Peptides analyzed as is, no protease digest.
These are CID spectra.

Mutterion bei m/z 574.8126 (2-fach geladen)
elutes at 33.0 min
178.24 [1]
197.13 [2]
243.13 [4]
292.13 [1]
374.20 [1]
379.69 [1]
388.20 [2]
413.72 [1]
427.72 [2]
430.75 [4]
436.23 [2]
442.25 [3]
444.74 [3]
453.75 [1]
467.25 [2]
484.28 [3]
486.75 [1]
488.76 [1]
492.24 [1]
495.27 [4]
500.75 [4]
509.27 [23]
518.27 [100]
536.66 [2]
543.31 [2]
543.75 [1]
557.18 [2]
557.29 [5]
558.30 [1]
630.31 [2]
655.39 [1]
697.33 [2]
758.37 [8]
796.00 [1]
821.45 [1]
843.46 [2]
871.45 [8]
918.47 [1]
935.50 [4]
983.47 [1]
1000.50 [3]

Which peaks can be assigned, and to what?
y6 821.45, y7 +N 935.50, b4 484.28, b6++ +YQ 388.20, b7++ +L 444.74, b8++ +E 509.27, y2-H2O 243.13, y7-NH3 918.47, b4-NH3 467.25, b5-NH3 630.31, b6-NH3 758.37, b6-NH3++ 379.69, b7-NH3 871.45, b7-NH3++ 436.23, b8-NH3 1000.50, b8-NH3++ 500.75

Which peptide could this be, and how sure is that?
GRNRYQLEI
How sure: 99%

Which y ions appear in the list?
y6 and y7.